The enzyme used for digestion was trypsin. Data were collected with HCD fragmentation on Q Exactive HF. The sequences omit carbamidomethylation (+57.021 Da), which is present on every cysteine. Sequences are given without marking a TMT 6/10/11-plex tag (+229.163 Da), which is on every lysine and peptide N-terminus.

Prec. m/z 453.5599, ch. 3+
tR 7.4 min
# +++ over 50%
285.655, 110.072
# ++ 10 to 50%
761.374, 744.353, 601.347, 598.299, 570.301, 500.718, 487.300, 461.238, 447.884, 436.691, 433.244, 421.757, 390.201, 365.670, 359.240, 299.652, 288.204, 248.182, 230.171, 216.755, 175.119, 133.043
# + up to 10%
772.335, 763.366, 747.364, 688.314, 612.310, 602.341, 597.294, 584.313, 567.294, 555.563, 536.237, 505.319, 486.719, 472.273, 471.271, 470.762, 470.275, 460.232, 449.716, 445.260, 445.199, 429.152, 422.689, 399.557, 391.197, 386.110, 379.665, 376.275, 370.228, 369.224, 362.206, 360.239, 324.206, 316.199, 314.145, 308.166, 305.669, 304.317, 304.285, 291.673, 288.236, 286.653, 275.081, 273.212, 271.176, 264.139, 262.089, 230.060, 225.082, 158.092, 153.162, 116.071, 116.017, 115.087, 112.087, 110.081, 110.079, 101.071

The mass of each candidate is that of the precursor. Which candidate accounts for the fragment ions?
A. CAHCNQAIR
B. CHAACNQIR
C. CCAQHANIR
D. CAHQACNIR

Answer: A, CAHCNQAIR. How many b and y ions does each candidate match? 15 for A, 7 for B, 5 for C and 9 for D.

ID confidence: 0.99
Peak labels: y1 (175.119) | y2 (288.204) | y3 (359.240) | y4 (487.300) | y5 (601.347) | y6 (761.374) | y7++ (449.716) | b1 (390.201) | b2 (461.238) | b3 (598.299) | b3++ (299.652) | b4++ (379.665) | b5++ (436.691) | b6++ (500.718) | b7++ (536.237) | y1-NH3 (158.092) | y2-NH3 (271.176) | y4-NH3 (470.275) | y5-NH3 (584.313) | y6-NH3 (744.353) | a1 (362.206) | a2 (433.244) | a3 (570.301) | parent-NH3+++ (447.884) | CN internal (275.081) | NQA internal (314.145) | immonium Q (101.071) | immonium H (110.072) | immonium R-NH3 (112.087) | immonium C(cam) (133.043) | tag ion (230.171)